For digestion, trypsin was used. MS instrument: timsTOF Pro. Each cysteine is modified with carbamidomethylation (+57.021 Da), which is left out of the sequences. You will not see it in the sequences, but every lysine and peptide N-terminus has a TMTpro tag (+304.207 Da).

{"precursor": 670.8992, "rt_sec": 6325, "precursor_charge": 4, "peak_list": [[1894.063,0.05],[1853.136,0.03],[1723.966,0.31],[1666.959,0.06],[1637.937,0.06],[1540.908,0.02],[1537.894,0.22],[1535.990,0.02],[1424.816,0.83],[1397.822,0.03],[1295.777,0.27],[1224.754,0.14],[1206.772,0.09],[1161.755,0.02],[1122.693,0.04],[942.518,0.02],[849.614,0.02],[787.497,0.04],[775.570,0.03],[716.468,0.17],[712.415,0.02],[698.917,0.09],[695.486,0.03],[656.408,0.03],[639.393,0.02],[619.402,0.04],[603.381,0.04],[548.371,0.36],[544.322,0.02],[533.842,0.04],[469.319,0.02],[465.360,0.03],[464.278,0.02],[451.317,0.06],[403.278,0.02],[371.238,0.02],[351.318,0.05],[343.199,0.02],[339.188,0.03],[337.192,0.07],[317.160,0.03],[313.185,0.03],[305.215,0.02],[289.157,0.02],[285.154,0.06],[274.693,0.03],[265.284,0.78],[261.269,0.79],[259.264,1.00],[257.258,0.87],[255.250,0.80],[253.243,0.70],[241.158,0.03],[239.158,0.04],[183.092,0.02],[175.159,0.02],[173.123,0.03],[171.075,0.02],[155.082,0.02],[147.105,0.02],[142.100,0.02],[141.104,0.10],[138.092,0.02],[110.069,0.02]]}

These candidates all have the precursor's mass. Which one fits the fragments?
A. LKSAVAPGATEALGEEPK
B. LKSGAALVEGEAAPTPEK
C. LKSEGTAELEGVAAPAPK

Candidate C.

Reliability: 99%
Annotated peaks:
ion	m/z
b8	1424.816
y2	548.371
b11	1723.966
b7	1295.777
b9	1537.894
y4	716.468
b6	1224.754
y1	451.317
b10	1666.959
b13	1894.063
b4²⁺	533.842
y5	787.497
y3	619.402
y2²⁺	274.693
b7-H2O²⁺	639.393
cleaved tag	305.215
b3²⁺	469.319